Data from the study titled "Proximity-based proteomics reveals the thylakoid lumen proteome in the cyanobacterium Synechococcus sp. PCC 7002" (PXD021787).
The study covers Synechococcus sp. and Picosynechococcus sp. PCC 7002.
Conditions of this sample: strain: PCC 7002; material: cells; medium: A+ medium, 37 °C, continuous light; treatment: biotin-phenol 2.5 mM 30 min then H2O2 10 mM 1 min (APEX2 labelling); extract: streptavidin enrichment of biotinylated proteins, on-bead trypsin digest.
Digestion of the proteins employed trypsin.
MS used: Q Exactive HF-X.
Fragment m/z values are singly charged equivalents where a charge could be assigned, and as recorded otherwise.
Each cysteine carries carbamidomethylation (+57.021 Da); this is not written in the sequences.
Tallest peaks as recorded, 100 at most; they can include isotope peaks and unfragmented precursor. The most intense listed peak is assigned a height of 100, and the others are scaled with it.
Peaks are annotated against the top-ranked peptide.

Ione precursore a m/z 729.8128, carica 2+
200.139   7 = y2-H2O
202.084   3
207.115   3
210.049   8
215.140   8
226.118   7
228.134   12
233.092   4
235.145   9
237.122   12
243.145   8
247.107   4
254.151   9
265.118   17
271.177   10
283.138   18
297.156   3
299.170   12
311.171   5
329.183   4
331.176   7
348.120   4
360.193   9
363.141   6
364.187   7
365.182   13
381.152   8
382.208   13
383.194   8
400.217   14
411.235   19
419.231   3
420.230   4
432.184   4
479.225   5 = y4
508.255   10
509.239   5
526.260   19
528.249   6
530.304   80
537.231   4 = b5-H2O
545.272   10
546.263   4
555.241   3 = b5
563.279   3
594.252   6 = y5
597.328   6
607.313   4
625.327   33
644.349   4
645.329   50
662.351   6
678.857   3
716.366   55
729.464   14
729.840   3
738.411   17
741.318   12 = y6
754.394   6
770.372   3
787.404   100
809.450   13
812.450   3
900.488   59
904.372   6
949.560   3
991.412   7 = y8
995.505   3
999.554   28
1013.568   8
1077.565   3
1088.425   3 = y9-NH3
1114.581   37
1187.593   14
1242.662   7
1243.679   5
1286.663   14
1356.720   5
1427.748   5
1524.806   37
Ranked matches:
* (pyro)-QEINSYFDTCAK, 90%
PTMs: cyclisation to pyroglutamate on the N-terminus
Formula: C63H91N15O23S
Precursor error: -1.5 ppm
Matched intensity: 5%
Cleavages seen: 5 of 11
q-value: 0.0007
From protein: Phycobiliprotein ApcE (apcE, O68973)
Precursor neutral mass: 1457.611 Da